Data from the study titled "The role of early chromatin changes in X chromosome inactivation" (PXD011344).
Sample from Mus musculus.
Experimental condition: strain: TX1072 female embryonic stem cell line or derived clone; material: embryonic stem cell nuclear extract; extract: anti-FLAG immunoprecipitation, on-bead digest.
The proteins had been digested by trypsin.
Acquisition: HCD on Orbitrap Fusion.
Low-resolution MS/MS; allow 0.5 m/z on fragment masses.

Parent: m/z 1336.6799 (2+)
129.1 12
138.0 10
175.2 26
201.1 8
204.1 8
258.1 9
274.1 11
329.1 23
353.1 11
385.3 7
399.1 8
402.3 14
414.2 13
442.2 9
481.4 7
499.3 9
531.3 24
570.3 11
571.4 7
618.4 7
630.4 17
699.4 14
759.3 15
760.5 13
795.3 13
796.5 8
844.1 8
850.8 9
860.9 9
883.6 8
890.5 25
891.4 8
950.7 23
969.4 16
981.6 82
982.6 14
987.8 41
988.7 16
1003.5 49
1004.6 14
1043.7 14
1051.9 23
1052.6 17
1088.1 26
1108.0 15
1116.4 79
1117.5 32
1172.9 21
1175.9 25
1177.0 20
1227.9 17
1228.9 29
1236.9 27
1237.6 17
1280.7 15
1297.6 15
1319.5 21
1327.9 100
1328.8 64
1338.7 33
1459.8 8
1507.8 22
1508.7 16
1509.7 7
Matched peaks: 175.2 y1 | 274.1 y2 | 402.3 y3 | 531.3 y4 | 630.4 y5 | 759.3 y6 | 890.5 y7 | 1003.5 y8 | 1459.8 y12 | 987.8 y17^2 | 1116.4 y20^2 | 1172.9 y21^2 | 1236.9 y22^2 | 201.1 b2 | 329.1 b3 | 442.2 b4 | 499.3 b5 | 570.3 b6 | 699.4 b7 | 969.4 b10 | 385.3 y3-17 | 481.4 b5-18 | 414.2 a4 | 1327.9 p-18^2 | 891.4 y7 isotope | 1004.6 y8 isotope
Interpretation: AEQLGAEGNVDESQKILMEVEKVR
Chance of being right: 99%
Modified residues: none
Share of listed intensity explained: 46%
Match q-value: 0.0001
Species: Mus musculus
Measured neutral mass: 2671.345 Da
Residues whose order the peaks leave open: A1-E2, G8-V10, D11-E12, S13-I16